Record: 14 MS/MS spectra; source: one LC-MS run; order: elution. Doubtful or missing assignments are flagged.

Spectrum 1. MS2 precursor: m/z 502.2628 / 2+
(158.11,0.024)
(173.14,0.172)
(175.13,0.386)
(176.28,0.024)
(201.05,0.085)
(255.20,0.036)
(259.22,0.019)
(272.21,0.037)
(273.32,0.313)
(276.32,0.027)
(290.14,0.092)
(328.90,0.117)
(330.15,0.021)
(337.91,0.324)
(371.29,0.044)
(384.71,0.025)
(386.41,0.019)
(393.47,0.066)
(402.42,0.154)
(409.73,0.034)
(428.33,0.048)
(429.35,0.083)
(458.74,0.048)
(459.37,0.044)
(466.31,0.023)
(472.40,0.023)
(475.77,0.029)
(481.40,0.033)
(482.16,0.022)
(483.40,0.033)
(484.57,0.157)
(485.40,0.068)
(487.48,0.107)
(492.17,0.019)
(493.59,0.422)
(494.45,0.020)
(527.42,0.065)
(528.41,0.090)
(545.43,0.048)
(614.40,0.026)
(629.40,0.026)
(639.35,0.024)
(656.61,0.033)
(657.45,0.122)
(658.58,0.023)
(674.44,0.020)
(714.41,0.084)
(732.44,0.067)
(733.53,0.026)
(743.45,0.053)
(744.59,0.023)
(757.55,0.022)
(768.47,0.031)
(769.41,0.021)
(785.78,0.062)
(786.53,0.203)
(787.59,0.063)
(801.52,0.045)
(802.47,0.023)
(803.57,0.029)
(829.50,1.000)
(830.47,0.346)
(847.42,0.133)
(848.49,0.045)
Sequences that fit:
  SLEEVRDR, 99%
Fragment ions:
829.50	b7
493.59	precursor-H2O 2+
175.13	y1
830.47	b7 M+1
337.91	y5 2+
273.32	y4 2+
173.14	a2
402.42	y6 2+
328.90	y5-H2O 2+
290.14	y2
201.05	b2
714.41	b6
458.74	y7 2+
428.33	y3-H2O
272.21	y2-H2O
158.11	y1-NH3
330.15	b3
674.44	y5

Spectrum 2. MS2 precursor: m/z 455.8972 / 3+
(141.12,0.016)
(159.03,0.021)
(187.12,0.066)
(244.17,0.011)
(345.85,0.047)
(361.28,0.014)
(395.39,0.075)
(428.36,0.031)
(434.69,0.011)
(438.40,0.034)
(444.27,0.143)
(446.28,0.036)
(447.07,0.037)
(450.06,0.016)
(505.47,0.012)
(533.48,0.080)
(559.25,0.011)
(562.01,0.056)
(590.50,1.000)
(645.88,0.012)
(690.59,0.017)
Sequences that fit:
  GEGGYLVNSKGER, 99%
Fragment ions:
590.50	y11 2+
533.48	y9 2+
395.39	y7 2+
187.12	b2
562.01	y10 2+
345.85	y6 2+
446.28	b5-H2O
159.03	a2

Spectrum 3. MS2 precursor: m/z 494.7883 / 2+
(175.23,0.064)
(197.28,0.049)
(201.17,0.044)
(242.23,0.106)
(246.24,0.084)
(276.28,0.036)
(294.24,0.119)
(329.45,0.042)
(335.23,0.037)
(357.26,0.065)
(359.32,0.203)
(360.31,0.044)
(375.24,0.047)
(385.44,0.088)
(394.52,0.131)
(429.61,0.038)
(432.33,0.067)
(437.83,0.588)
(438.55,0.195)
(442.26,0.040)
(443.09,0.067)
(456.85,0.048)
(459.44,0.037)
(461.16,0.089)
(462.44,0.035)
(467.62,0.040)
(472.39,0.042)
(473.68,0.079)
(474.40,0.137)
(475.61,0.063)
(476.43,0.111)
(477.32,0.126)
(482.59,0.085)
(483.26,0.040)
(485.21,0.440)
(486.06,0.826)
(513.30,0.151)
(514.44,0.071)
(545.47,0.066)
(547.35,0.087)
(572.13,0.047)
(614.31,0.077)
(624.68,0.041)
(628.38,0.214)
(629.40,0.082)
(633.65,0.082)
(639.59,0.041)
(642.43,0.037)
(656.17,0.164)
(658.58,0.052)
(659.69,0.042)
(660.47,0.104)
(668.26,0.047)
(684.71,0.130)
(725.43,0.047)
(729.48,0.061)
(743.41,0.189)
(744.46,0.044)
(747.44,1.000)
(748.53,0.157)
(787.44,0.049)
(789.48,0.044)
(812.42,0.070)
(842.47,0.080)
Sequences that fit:
  IKSLGDEVK, 99%
Fragment ions:
747.44	y7
486.06	precursor-H2O 2+
438.55	y8 2+
743.41	b7
748.53	y7 M+1
242.23	b2
660.47	y6
547.35	y5
246.24	y2
842.47	b8
614.31	b6
357.26	y3-H2O
729.48	y7-H2O
725.43	b7-H2O
375.24	y3
744.46	b7 M+1
442.26	b4
642.43	y6-H2O

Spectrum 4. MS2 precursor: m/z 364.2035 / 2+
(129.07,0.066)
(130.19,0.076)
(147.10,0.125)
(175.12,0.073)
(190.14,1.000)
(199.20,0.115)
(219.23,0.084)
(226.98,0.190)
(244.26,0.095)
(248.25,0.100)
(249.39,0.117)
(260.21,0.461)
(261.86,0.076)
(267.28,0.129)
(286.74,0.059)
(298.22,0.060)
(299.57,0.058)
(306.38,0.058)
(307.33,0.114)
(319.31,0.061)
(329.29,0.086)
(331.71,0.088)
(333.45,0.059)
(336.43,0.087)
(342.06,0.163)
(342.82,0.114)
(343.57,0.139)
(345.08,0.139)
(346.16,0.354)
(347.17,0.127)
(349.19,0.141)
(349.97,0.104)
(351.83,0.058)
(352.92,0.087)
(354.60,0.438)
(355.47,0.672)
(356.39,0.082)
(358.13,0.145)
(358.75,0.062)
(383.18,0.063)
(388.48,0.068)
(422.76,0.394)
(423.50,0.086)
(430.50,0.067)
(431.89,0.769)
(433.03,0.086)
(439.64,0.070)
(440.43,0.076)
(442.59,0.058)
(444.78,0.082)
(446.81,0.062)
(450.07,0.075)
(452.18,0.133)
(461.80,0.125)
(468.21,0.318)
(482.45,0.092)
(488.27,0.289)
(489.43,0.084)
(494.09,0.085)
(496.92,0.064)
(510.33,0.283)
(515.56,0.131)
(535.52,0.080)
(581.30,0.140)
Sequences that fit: unidentified

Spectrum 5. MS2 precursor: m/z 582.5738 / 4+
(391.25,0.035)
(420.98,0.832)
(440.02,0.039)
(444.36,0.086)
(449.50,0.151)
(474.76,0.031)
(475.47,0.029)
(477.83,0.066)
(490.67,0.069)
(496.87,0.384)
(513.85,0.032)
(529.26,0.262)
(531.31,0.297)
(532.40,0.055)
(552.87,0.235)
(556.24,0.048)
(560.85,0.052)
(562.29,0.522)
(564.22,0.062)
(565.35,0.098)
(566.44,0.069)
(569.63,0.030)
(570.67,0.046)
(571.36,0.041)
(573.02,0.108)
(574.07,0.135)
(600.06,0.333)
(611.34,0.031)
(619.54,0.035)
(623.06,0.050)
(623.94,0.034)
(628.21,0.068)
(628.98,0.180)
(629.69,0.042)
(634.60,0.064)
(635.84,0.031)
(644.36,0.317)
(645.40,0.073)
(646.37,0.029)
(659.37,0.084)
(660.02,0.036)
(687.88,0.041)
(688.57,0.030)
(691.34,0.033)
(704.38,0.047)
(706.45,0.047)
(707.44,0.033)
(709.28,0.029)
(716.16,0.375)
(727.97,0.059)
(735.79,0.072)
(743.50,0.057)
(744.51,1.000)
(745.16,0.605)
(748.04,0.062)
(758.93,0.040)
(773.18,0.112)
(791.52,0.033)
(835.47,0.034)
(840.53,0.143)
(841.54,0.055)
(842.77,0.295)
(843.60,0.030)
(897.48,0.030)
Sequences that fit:
  KLKVNAGHEPGADLGPVISPEAK, 90%
Fragment ions:
744.51	b15 2+
420.98	y8 2+
562.29	b17 3+
496.87	b15 3+
716.16	b14 2+
600.06	b18 3+
644.36	y6
531.31	y5
842.77	b17 2+
628.98	b19 3+
449.50	y9 2+
840.53	y8
565.35	b5-H2O
444.36	y4
659.37	b13 2+
645.40	y6 M+1
743.50	y7
841.54	y8 M+1
532.40	y5 M+1
897.48	y9

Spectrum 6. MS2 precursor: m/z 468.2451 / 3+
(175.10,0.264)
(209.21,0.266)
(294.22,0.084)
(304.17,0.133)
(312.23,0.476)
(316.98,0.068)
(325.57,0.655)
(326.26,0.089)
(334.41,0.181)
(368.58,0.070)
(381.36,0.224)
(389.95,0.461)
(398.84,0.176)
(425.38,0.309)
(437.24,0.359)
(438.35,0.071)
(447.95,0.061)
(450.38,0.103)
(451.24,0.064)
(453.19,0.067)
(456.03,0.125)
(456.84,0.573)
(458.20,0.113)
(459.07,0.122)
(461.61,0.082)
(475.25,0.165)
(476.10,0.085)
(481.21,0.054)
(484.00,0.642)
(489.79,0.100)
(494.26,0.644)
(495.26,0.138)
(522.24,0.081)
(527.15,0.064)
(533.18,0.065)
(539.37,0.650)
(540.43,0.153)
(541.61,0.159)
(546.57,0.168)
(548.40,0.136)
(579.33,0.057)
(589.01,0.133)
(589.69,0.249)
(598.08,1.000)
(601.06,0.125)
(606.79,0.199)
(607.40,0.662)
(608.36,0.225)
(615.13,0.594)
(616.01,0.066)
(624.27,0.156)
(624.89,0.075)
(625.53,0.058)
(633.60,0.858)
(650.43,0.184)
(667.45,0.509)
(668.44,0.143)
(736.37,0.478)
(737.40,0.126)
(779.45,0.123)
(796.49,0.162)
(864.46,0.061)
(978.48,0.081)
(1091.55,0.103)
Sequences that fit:
  HALDGLEQNLHR, 99%
Fragment ions:
598.08	y10 2+
633.60	y11 2+
607.40	b6
539.37	y4
494.26	b5
484.00	y8 2+
615.13	b11 2+
667.45	y5
736.37	b7
312.23	y2
437.24	b4
425.38	y3
209.21	b2
175.10	y1
608.36	b6 M+1
650.43	y5-NH3
334.41	y5 2+
398.84	y6 2+
546.57	b10 2+
796.49	y6
541.61	y9 2+
540.43	y4 M+1
668.44	y5 M+1
495.26	b5 M+1
589.01	y10-H2O 2+
737.40	b7 M+1
779.45	y6-NH3
1091.55	b10
489.79	b9 2+
294.22	a3 or y2-H2O
978.48	b9
438.35	b4 M+1
864.46	b8

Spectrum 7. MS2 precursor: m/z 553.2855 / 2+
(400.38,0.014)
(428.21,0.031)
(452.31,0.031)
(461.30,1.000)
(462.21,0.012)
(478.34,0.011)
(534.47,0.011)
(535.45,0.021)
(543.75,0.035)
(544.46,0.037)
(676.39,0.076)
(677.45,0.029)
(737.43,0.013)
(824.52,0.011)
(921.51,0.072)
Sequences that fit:
  ALPSGSDFGVR, 90%
Fragment ions:
461.30	y9 2+
921.51	y9
544.46	precursor-H2O 2+
452.31	y9-H2O 2+
478.34	y4

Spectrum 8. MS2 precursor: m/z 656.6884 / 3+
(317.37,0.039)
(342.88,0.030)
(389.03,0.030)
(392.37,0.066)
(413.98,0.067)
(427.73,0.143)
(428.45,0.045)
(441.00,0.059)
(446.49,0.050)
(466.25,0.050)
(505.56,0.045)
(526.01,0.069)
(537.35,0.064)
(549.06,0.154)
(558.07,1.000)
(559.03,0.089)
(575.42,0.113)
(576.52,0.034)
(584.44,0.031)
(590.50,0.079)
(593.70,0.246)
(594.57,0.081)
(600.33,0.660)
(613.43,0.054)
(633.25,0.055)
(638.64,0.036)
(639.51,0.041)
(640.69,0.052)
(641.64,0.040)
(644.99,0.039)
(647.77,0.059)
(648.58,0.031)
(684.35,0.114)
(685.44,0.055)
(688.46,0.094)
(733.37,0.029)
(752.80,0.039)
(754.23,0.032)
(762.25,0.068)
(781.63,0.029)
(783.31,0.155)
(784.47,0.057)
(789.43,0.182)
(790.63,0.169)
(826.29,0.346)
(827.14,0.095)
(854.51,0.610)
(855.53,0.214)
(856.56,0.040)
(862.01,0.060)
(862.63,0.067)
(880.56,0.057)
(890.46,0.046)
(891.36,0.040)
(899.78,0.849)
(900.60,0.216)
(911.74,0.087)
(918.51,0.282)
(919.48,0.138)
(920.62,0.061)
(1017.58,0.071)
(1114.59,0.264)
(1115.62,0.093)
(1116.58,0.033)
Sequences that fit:
  AVFAKEHAPVETLEEAVK, 99%
Fragment ions:
558.07	y10 2+
899.78	y16 2+
600.33	y16 3+
854.51	b8
826.29	y15 2+ or b15 2+
918.51	y8
1114.59	y10
593.70	y11 2+
855.53	b8 M+1
789.43	y7
783.31	b7
549.06	y10-H2O 2+
427.73	b8 2+ or b12 3+
919.48	y8 M+1
575.42	y5
688.46	y6
1115.62	y10 M+1
911.74	b17 2+
590.50	b11 2+
1017.58	y9
526.01	b10 2+
862.01	b16 2+
784.47	b7 M+1
317.37	y3
576.52	y5 M+1

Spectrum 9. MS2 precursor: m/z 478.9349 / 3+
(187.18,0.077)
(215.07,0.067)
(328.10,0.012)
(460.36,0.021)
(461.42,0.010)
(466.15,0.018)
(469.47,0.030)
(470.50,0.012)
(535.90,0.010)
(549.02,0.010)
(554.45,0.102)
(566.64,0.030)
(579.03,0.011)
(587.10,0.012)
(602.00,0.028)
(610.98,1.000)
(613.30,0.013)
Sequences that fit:
  TLLGKLESLEM[Oxidation]GK, 90%
Fragment ions:
610.98	y11 2+
554.45	y10 2+
215.07	b2
469.47	b9-H2O 2+
602.00	y11-H2O 2+

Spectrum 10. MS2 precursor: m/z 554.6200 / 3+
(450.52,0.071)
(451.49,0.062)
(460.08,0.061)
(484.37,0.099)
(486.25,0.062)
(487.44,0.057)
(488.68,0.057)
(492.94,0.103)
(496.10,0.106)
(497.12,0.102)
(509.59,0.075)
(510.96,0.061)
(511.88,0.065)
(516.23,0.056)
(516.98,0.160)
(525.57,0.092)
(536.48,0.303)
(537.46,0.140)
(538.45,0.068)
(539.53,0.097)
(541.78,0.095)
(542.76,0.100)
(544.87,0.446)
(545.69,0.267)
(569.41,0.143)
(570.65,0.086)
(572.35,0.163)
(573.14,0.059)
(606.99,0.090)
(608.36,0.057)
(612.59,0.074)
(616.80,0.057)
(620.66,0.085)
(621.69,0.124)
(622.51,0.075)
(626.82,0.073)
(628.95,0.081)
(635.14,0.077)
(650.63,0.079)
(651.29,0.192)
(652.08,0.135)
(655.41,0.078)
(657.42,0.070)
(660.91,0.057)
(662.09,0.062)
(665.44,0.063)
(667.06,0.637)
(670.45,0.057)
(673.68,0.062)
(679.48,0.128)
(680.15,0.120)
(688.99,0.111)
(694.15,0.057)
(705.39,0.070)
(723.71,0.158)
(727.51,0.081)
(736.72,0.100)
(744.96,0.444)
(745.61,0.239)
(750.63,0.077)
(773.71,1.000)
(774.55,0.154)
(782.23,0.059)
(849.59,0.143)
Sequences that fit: unknown

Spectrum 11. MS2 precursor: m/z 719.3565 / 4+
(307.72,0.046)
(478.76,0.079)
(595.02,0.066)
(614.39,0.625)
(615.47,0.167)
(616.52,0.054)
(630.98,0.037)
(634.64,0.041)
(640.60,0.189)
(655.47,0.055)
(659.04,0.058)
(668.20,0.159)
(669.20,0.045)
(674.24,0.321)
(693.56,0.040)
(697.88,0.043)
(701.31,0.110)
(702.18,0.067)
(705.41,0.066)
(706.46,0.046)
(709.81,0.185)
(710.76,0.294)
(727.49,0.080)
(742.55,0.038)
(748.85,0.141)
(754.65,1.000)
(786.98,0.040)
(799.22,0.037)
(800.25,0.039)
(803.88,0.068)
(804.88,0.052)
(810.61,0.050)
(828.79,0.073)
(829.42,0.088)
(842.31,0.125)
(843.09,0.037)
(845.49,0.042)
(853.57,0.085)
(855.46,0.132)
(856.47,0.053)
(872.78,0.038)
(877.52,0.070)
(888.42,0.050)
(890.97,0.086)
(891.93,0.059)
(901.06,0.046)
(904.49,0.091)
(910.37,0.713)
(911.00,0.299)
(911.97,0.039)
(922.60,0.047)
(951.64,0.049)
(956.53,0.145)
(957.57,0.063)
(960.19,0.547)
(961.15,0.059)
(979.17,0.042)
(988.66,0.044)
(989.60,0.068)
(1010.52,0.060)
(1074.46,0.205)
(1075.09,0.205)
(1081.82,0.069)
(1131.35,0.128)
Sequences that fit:
  ILKDMEHSMNADVDGYVTQLPAEGLK, 99%
Fragment ions:
754.65	b20 3+
910.37	b16 2+ or b25 3+
614.39	y6
960.19	b17 2+
674.24	b18 3+
1074.46	b19 2+
640.60	b17 3+
615.47	y6 M+1
956.53	y9
855.46	y8
1131.35	b20 2+
853.57	b23 3+
727.49	y7
957.57	y9 M+1
1010.52	b18 2+
856.47	y8 M+1

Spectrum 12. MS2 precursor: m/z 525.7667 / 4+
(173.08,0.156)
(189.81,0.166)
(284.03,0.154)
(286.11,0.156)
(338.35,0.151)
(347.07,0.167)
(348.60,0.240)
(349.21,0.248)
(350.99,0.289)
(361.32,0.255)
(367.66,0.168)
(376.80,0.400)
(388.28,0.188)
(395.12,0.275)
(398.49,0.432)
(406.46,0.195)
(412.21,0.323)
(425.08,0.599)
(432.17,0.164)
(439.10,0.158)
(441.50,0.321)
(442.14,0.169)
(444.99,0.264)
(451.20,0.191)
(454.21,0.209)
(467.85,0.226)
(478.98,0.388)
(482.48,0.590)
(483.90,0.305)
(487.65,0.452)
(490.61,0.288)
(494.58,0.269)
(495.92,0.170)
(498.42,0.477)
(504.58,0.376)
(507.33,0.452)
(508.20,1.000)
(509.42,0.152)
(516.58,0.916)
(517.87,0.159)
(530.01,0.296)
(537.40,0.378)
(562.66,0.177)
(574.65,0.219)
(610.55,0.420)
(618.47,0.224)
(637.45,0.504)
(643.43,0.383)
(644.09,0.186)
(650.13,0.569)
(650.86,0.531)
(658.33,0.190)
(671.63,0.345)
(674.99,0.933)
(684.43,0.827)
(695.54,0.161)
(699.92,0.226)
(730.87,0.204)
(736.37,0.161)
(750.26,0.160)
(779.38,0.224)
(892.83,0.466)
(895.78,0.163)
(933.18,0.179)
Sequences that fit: no reliable match

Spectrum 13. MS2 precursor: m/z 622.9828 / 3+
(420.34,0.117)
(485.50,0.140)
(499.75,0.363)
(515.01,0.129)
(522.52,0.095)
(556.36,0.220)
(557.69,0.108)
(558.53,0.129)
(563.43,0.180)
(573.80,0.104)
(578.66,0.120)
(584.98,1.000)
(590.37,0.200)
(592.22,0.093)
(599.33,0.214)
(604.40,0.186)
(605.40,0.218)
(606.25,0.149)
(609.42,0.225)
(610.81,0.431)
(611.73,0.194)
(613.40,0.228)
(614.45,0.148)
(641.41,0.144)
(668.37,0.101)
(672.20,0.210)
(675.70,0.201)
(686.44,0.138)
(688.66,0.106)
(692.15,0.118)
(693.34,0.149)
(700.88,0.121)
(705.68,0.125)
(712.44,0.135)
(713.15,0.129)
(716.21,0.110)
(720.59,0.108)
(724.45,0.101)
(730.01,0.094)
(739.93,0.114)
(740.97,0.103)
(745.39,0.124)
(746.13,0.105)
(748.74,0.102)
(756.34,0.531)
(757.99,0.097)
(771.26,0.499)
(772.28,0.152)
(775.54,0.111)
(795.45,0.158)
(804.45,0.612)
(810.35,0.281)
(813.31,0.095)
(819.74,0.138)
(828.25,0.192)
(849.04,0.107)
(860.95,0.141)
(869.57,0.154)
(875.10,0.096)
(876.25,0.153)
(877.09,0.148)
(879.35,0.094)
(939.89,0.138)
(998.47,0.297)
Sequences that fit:
  IAGSQNLENAIDYMVTK, 90%
Fragment ions:
804.45	y14-H2O 2+
756.34	y6
499.75	b10 2+
998.47	b10
810.35	b15 2+
556.36	b11 2+
869.57	y7
641.41	y5
860.95	b16 2+
813.31	b8 or y14 2+
592.22	y10 2+

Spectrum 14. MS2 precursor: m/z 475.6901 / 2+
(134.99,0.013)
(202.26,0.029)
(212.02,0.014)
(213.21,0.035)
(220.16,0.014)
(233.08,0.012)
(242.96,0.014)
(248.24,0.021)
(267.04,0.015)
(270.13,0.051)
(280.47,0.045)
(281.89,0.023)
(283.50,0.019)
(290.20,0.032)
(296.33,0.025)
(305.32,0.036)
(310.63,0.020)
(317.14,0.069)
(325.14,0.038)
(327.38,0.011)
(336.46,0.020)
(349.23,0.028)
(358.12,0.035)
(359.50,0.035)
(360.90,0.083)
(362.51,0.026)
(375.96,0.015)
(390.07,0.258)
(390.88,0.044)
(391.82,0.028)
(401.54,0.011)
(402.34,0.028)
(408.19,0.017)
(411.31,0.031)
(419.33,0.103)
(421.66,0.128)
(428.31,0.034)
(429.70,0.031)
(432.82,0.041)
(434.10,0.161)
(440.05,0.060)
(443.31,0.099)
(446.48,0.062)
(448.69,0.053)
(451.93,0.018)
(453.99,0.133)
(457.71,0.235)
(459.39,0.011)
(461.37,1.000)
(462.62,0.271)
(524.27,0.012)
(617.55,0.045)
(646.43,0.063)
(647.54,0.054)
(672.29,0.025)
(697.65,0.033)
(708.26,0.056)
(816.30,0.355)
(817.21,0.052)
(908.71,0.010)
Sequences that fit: no confident match

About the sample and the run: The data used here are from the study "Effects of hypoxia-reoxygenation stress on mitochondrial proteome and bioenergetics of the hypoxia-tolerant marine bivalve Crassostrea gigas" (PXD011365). The sample is from Magallana gigas. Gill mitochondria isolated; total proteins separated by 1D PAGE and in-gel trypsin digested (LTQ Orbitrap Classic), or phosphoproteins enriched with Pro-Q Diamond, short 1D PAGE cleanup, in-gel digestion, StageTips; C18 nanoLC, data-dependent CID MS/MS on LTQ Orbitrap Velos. The sample: material: gill mitochondria. Proteins were subjected to digestion with trypsin. Spectra were acquired by CID fragmentation. Expect fragment mass errors of up to 0.5 m/z.